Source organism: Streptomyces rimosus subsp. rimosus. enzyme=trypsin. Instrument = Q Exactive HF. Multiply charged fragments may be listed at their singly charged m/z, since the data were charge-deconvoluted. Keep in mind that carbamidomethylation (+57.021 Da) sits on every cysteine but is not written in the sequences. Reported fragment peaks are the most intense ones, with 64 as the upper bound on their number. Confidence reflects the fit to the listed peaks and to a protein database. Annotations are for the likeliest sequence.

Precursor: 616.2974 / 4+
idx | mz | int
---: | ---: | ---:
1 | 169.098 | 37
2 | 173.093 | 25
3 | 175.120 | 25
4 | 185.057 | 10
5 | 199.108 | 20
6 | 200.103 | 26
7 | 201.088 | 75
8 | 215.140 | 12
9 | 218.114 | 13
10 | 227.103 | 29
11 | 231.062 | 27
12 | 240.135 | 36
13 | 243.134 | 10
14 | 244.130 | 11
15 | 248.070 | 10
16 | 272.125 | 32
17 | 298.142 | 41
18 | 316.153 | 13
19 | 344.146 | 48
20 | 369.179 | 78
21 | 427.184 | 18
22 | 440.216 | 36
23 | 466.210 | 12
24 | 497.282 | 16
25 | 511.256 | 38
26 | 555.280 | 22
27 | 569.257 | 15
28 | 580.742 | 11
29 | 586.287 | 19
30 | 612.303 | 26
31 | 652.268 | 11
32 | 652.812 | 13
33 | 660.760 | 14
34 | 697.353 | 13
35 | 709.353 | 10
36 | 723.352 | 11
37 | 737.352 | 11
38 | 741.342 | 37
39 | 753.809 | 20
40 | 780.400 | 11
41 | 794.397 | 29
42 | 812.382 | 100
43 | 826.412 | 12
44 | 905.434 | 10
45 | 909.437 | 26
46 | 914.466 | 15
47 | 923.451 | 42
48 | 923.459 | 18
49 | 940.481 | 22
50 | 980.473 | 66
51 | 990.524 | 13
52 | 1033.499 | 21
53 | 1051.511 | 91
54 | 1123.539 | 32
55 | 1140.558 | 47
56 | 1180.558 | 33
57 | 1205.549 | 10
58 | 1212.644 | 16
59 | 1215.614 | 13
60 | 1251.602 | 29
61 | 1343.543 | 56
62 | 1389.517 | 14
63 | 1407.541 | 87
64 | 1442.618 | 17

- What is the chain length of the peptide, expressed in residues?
  Number of residues: 25.

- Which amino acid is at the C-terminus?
  Alanine, written A.

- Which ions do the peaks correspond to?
  218.114 [y2 +QA]; 586.287 [y6]; 914.466 [y9 +AEK]; 1140.558 [y11 +PE]; 201.088 [b2 +AE]; 612.303 [b6]; 741.342 [b7 +E]; 812.382 [b8 +A]; 909.437 [b9 +P]; 980.473 [b10 +A]; 1051.511 [b11 +A]; 1180.558 [b12 +E]; 1251.602 [b13 +A]; 200.103 [y2-H2O]; 569.257 [y6-NH3]; 697.353 [y7-NH3]; 1123.539 [y11-NH3]; 427.184 [b4-NH3]; 298.142 [b6-NH3 2+]; 1033.499 [b11-H2O]; 652.812 [b14-H2O 2+]; 173.093 [a2]; 169.098 [internal PA]; 199.108 [internal PE-CO]; 227.103 [internal PE]; 240.135 [internal APA]; 244.130 [internal DK]; 272.125 [internal AEA]; 369.179 [internal PAEA]; 440.216 [internal PAAEA]; 511.256 [internal PAAEAA]; 555.280 [internal PEAEK]

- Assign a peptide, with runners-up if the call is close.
  AEDKPAEAPAAEAAPEAEKPAAEQA
Assignment confidence: confident